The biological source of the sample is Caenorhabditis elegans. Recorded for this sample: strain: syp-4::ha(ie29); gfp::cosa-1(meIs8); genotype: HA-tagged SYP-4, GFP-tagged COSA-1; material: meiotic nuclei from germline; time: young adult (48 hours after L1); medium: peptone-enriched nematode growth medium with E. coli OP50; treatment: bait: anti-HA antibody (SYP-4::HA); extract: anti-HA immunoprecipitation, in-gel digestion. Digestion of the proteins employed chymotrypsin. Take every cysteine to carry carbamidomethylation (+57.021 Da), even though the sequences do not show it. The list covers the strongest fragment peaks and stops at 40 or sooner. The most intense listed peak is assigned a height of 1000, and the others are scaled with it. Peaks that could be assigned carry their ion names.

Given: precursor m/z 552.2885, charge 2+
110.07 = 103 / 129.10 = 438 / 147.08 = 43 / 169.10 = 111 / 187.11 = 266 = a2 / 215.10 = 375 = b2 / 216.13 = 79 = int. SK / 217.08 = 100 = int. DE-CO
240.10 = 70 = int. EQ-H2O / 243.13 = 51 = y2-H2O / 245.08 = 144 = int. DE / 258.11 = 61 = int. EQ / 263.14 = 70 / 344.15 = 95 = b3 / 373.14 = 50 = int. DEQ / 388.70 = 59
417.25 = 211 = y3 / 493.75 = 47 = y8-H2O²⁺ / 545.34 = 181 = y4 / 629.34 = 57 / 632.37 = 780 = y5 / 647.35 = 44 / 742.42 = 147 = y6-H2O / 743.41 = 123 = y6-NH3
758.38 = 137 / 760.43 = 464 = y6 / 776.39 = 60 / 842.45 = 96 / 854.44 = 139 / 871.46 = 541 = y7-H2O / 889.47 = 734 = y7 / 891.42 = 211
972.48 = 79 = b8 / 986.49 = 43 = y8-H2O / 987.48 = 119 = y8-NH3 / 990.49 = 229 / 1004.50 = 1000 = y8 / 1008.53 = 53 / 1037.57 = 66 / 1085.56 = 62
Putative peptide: VDEQSKREL
P(correct): 99%
Formula: C45H78N14O18
Mass error: +0.5 ppm
Bond coverage: 7 of 8
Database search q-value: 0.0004
Species: Caenorhabditis elegans
Neutral mass: 1102.562 Da
Order taken from the database: R7-E8